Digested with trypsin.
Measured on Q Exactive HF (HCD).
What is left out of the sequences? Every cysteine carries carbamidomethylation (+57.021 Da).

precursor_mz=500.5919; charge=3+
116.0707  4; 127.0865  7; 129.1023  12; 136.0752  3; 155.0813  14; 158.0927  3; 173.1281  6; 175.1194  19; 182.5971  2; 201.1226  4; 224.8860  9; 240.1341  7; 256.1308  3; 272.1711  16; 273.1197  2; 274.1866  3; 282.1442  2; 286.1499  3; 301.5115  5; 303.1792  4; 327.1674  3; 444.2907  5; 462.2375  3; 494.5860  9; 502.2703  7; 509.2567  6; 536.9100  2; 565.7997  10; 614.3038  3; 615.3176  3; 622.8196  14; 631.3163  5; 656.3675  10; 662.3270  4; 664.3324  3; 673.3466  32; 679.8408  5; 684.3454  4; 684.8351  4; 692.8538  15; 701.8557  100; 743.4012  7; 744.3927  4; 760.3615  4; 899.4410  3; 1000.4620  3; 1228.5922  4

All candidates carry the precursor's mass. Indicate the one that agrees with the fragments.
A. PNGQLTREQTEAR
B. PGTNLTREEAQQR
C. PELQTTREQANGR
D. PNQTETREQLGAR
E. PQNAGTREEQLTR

Chosen: B (PGTNLTREEAQQR). Match counts for b and y ions: 2 for A, 12 for B, 2 for C, 3 for D and 2 for E.

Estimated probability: 99%
Fragment annotation:
* 175.1194 = y1
* 303.1792 = y2
* 502.2703 = y4
* 631.3163 = y5
* 760.3615 = y6
* 509.2567 = y8++
* 565.7997 = y9++
* 622.8196 = y10++
* 673.3466 = y11++
* 701.8557 = y12++
* 155.0813 = b2
* 256.1308 = b3
* 158.0927 = y1-NH3
* 286.1499 = y2-NH3
* 899.4410 = y7-NH3
* 614.3038 = y10-NH3++
* 664.3324 = y11-H2O++
* 692.8538 = y12-H2O++
* 127.0865 = a2
* 494.5860 = parent-H2O+++
* 273.1197 = int. GTN